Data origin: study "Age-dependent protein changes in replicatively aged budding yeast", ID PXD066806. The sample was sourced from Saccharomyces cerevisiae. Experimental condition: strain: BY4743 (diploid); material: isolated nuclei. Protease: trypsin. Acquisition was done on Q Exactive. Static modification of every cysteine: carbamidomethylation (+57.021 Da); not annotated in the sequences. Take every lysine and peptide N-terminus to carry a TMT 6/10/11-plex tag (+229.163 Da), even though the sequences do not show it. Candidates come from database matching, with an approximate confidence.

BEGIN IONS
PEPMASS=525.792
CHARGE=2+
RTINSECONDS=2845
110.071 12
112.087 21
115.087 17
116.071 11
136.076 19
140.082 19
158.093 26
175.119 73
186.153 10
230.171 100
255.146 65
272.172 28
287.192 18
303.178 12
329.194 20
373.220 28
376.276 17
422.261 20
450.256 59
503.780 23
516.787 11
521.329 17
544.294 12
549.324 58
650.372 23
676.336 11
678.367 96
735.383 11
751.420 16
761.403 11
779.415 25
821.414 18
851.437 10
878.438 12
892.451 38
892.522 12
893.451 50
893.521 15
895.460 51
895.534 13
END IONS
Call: GYVETPR (prob. 99%)
Chemical formula: C44[13C]4H76N11[15N]O14
Calculated monoisotopic mass: 1049.5708 Da
Explained intensity: 64%
Cleavages seen: 6 of 6
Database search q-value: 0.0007
Protein match: Large ribosomal subunit protein uL3 (RPL3, P14126)
Protein positions: 91-97
Organism: Saccharomyces cerevisiae
Measured neutral mass: 1049.569 Da
Cleavage: one end was not made by the enzyme
Assignments:
y1: 175.119
y2: 272.172
y3: 373.220
b1: 287.192
b2: 450.256
b3: 549.324
b4: 678.367
b5: 779.415
y1-NH3: 158.093
y2-NH3: 255.146
b5-H2O: 761.403
a2: 422.261
a3: 521.329
a4: 650.372
a5: 751.420
precursor-H2O++: 516.787
imm(R-NH3): 112.087
imm(Y): 136.076
tag ion: 230.171